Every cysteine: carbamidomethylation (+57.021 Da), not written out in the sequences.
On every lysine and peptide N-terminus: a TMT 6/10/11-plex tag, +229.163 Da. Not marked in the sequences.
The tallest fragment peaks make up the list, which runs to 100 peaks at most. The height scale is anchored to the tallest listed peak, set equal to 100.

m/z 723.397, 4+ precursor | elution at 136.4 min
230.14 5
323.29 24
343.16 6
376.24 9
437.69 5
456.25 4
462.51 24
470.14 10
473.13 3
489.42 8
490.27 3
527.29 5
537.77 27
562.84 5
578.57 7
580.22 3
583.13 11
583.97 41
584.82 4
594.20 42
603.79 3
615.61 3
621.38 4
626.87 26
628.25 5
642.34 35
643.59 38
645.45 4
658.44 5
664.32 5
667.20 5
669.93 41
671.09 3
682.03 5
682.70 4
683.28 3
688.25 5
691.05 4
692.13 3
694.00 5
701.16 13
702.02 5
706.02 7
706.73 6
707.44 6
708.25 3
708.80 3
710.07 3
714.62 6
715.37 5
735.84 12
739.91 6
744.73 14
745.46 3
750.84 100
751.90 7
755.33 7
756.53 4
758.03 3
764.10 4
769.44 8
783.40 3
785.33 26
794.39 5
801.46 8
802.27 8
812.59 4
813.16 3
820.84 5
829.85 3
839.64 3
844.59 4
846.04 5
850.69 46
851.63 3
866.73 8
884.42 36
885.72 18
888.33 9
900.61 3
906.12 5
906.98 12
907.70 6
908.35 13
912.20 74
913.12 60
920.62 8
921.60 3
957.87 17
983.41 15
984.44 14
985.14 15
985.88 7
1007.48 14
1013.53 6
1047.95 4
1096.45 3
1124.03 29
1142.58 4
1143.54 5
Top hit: ILADLEEENRNLQAEYDRLK (0.99)
Monoisotopic mass: 2889.5602 Da | Share of listed intensity explained: 32% | Backbone bonds with an ion: 12 of 19 | From protein: Dystrophin (Dmd, P11531) | Protein's organism: Mus musculus | Stretches of unproven order: L5-E6, N9-R10, N11-E15, Y16-D17
Peak assignments: 750.84 is y16+++ | 583.97 is y12+++ | 669.93 is y14+++ | 884.42 is b6 or b13++ | 642.34 is b4 | 1124.03 is b17++ | 323.29 is y3++ | 462.51 is y5++ | 376.24 is y1 | 489.42 is y2 | 739.91 is y10++ | 1013.53 is b7 | 343.16 is b1 | 527.29 is b3 | 456.25 is b2 | 1142.58 is b8 | 645.45 is y3 | 490.27 is y2 isotope

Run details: Source species: Mus musculus. Sample details: strain: C57BL/6J background; material: hippocampus; time: postnatal day 20; extract: total proteome (phospho-enrichment flow-through), high-pH reversed-phase fraction; tmt mix: 5 control and 5 Ndr1/2 double knockout hippocampi; fraction: high-pH fraction 4. Proteolytic enzyme: trypsin. The spectra come from Orbitrap Eclipse, and fragmentation was by CID. Fragment masses are of low resolution, good to about 0.5 m/z.